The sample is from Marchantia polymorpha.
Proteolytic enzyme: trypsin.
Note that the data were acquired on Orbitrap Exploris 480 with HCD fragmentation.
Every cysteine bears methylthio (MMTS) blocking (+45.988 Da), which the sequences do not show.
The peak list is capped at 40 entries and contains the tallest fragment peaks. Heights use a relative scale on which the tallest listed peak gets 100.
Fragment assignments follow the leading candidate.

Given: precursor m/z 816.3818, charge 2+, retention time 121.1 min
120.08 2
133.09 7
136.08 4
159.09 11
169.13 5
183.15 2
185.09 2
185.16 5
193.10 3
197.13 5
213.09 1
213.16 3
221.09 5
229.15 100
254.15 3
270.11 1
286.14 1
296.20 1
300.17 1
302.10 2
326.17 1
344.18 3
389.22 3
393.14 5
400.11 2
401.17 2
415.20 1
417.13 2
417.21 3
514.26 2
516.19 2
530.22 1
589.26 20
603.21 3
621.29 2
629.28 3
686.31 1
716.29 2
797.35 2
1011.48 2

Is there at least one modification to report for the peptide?
No modifications to list.

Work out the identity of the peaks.
immonium Y 136.08, immonium W 159.09, int. PV-28 169.13, int. DP-28 185.09, a(2) 185.16, int. GY-28 193.10, int. PV 197.13, int. DP 213.09, b(2) 213.16, int. GY 221.09, y(2) 229.15, int. PVG 254.15, int. GDP 270.11, int. LW 300.17, int. DGE 302.10, y(3)-18 326.17, y(3) 344.18, int. GYGD 393.14, int. LWD 415.20, int. DDGE 417.13, int. PVGY 417.21, b(4) 514.26, int. LWDD 530.22, int. PVGYGD 589.26, y(6) 621.29, b(6) 686.31, b(7)-18 797.35, b(9) 1011.48

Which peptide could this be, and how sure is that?
1. VLWDDGEPVGYGDPL 99%